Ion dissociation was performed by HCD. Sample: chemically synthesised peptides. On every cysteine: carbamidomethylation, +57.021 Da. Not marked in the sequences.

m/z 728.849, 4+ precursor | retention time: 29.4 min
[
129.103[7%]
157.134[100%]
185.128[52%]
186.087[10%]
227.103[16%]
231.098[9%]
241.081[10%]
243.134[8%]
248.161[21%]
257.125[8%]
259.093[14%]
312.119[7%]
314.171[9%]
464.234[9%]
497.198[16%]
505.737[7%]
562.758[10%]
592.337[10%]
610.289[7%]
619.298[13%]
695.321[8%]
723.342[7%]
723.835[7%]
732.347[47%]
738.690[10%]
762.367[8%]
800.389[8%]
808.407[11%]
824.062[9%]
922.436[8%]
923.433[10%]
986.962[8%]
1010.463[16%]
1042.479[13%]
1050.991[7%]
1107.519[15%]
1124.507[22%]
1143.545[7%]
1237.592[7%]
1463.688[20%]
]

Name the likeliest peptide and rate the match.
ALEEANALQEGHSVPEINSDTDKSETK
Reliability: confident, 99%

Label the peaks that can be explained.
129.10  y1-18
157.13  a2
185.13  b2
186.09  internal AN
227.10  internal PE
231.10  internal ET
241.08  internal EE-18
243.13  internal LE
248.16  y2
257.13  internal ANA
259.09  internal EE
314.17  b3
464.23  y4
505.74  y9(2+)
562.76  y10(2+)
610.29  b6-18
619.30  y11(2+)
723.34  y13-18(2+)
723.84  y13-17(2+)
732.35  y13(2+)
738.69  y20(3+)
762.37  y21(3+)
800.39  y22(3+)
808.41  y7
824.06  y23(3+)
922.44  y17(2+)
923.43  y8
986.96  y18(2+)
1010.46  y9
1042.48  y19-17(2+)
1050.99  y19(2+)
1124.51  y10
1237.59  y11
1463.69  y13

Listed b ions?
b2 and b3.